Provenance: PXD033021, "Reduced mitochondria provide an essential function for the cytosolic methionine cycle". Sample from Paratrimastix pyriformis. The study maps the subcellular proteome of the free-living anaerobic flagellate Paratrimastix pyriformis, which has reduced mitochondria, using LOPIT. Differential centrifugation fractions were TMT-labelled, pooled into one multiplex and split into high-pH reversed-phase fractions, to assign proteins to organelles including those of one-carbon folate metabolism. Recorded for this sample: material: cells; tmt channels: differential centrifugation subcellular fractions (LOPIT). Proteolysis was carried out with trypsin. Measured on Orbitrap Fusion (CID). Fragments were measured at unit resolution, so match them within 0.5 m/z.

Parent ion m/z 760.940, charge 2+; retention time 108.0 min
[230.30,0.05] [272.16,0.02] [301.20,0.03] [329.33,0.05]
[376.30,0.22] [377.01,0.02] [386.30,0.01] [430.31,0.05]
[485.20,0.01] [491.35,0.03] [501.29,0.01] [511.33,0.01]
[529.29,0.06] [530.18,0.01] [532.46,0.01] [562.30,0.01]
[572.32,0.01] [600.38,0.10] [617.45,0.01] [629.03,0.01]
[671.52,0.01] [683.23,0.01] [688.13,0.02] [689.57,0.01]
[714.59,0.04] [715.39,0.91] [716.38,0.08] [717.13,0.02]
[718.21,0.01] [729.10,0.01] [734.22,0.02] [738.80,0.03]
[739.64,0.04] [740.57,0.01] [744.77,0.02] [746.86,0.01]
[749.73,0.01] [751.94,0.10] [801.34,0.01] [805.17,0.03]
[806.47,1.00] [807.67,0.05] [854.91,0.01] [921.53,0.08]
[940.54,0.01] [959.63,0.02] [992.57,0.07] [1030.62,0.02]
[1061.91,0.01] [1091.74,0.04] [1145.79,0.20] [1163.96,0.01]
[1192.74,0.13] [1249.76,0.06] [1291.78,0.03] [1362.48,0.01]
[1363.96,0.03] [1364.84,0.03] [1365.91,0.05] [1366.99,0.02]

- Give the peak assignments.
  a(1) 301.20; b(1) 329.33; y(1) 376.30; b(2) 430.31; y(2) 491.35; b(3) 529.29; b(3) M+1 530.18; b(4) 600.38; b(5) 715.39; b(5) M+1 716.38; precursor-H2O 2+ 751.94; y(5) 806.47; y(6) 921.53; y(7) 992.57; b(8) 1030.62; y(8) 1091.74; b(9) 1145.79; y(9) 1192.74

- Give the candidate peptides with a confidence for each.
  (tmt)-VTVADPFADK(tmt)
Probability: 99%
Other candidates: nothing close

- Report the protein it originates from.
  UDP-glucose 6-dehydrogenase (PAPYR_48, A0ABQ8UUQ9), residues 422 to 431.

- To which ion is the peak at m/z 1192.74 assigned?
  Ion y(9) is the peak at m/z 1192.74: the last 9 residues (TVADPFADK), charge 1+.

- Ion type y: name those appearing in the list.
  y1, y2, y5, y6, y7, y8 and y9.

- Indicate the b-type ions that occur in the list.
  b1, b2, b3, b4, b5, b8 and b9.